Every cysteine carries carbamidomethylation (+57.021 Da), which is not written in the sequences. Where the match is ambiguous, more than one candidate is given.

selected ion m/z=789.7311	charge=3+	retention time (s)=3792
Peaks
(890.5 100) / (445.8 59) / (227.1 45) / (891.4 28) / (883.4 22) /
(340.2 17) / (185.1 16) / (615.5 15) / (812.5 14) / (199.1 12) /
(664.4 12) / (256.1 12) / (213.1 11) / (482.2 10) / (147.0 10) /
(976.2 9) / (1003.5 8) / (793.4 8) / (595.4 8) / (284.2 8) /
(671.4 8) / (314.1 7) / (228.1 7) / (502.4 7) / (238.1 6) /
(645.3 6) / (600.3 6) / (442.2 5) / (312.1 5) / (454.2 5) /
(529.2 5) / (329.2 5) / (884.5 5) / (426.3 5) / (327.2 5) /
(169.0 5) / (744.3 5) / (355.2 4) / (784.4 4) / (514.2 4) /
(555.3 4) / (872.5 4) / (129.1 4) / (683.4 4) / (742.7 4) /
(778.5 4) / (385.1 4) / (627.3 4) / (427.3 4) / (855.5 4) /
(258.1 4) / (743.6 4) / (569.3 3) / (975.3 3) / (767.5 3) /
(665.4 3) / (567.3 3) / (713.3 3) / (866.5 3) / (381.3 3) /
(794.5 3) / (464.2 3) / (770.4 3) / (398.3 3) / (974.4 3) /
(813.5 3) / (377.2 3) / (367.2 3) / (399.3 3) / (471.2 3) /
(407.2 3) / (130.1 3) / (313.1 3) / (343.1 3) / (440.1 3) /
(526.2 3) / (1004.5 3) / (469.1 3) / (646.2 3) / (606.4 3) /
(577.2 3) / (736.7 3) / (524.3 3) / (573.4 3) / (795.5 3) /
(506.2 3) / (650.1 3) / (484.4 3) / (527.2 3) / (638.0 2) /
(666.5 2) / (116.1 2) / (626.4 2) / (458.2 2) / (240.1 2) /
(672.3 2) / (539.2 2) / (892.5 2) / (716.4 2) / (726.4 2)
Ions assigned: 147.0 (y1), 185.1 (a2), 213.1 (b2), 256.1 (a3), 284.2 (b3), 355.2 (b4), 377.2 (y3), 426.3 (b5), 445.8 (y8++), 506.2 (y4), 555.3 (b6), 615.5 (y11++), 664.4 (y6), 683.4 (b7), 793.4 (y7), 812.5 (b8), 813.5 (b8 13C), 883.4 (b9), 884.5 (b9 13C), 890.5 (y8), 891.4 (y8 13C), 1003.5 (y9), 1004.5 (y9 13C)
Best match: LVAAAEQEAPASPEIPEGTEMVK
Assignment confidence: 99%
Elemental formula: C102H167N25O37S | Error: +1.7 ppm | Cleavages seen: 16 of 22 | Precursor neutral mass: 2366.171 Da | Stretches of unproven order: L1-V2, P10-S12, P13-E14, G18-T19, M21-V22

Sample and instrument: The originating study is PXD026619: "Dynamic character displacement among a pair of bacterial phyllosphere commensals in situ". The study's record names Rhizobium sp. Leaf68 and Sphingomonas sp. Leaf257. Peptides were produced with trypsin as the protease. Fragmentation by HCD; spectra measured on Orbitrap Fusion. Expect fragment mass errors of up to 0.5 m/z.